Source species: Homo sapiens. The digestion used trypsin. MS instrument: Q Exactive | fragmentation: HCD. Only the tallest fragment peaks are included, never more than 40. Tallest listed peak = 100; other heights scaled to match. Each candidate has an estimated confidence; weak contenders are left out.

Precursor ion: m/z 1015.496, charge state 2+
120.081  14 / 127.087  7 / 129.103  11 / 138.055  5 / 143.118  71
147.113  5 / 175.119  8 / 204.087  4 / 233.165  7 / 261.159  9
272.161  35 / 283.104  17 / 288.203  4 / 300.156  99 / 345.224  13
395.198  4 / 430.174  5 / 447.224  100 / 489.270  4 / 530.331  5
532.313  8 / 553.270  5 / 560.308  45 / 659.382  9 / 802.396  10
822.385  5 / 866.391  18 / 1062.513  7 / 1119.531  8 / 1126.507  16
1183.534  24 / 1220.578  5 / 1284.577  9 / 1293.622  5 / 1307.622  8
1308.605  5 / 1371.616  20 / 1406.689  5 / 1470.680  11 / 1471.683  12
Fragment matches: y1 +K at 147.113 | y3 +M(ox)T at 395.198 | y5 +SA at 553.270 | y8 +PSE at 866.391 | y10 +PY at 1126.507 | y11 +G at 1183.534 | y12 +T at 1284.577 | y13 +S at 1371.616 | y14 +V at 1470.680 | b2 +(cam)-LE at 300.156 | b3 +F at 447.224 | b4 +I at 560.308 | b5 +V at 659.382 | y1-H2O at 129.103 | y5-CH4SO at 489.270 | y8-CH4SO at 802.396 | y10-CH4SO at 1062.513 | y11-CH4SO at 1119.531 | y12-CH4SO at 1220.578 | y14-CH4SO at 1406.689 | a1 at 143.118 | a2 at 272.161 | a4 at 532.313 | int FI-CO at 233.165 | int FI at 261.159 | Imm-F at 120.081 | y14 isotope at 1471.683
Suggested sequence: (cam)-LEFIVSTGPYPSESAM(ox)TK (prob. 70%)